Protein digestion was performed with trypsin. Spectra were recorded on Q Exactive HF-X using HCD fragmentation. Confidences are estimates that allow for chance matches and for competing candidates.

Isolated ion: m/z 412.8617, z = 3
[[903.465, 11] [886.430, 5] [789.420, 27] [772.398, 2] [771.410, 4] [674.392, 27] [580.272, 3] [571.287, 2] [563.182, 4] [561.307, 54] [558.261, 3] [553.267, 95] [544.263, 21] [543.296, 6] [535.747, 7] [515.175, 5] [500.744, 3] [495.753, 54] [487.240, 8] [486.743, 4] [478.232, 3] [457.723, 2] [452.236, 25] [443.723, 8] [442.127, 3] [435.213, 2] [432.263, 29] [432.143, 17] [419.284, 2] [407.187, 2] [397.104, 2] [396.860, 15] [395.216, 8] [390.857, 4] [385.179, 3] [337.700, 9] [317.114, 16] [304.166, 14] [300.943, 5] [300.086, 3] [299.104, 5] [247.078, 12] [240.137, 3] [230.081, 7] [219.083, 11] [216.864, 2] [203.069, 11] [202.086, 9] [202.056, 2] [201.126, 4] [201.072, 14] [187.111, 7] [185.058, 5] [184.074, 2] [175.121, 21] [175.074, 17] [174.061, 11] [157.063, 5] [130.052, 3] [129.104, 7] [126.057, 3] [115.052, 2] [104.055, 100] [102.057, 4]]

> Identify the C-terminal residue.
Arginine (R)

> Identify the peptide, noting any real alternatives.
MDSNDIEKER (prob. 99%)

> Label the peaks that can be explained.
immonium E = 102.06, immonium M = 104.06, int(DS-CO) = 175.07, y1 = 175.12, int(SN-H2O) = 184.07, int(DS-H2O) = 185.06, int(SN) = 202.09, int(DS) = 203.07, a2 = 219.08, int(ND) = 230.08, b2 = 247.08, int(DSN-H2O) = 299.10, y2 = 304.17, int(DSN) = 317.11, y5++ = 337.70, y6++ = 395.22, precursor-NH3+++ = 407.19, int(DSND) = 432.14, y3 = 432.26, y7-NH3++ = 443.72, y7++ = 452.24, y8-H2O++ = 486.74, y8-NH3++ = 487.24, y8++ = 495.75, y4-H2O = 543.30, y9-H2O++ = 544.26, y9++ = 553.27, y4 = 561.31, b5 = 563.18, y5 = 674.39, y6-H2O = 771.41, y6-NH3 = 772.40, y6 = 789.42, y7-NH3 = 886.43, y7 = 903.47

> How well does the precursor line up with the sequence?
Calculated m/z 412.8557 implies an error of +14.6 ppm.

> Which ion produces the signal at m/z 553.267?
The ion observed at m/z 553.267 is y9++. It represents the last 9 residues (DSNDIEKER), charge 2+.